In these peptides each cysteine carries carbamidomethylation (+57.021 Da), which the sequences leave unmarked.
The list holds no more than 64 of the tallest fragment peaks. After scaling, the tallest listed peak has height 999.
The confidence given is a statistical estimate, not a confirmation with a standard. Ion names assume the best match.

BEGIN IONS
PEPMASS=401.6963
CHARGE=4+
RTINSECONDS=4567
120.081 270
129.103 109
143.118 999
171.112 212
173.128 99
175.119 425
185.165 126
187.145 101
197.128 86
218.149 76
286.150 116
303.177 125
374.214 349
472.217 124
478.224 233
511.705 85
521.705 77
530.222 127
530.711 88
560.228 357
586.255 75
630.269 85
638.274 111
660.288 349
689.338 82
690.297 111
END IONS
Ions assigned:
175.119: y1
303.177: y2
374.214: y3
286.150: y2-NH3
Interpretation: AGIDLTENETWAQR
Match confidence: 60%
Alternative assignments: none in contention
Measured neutral mass: 1602.756 Da

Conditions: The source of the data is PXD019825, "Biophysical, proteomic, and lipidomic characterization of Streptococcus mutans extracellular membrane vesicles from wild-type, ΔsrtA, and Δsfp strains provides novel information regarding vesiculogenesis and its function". The sample was prepared from Streptococcus mutans serotype C. Bligh and Dyer protein extraction, trypsin/Lys-C digestion, nanoLC on C18 with a 260 min gradient, Q Exactive HF Orbitrap, label-free, data-dependent acquisition. Sample details: material: cytoplasmic membrane; medium: Terleckyj defined medium; genotype: srtA deletion. The peptides result from digestion with trypsin. The measurements were made on Q Exactive HF.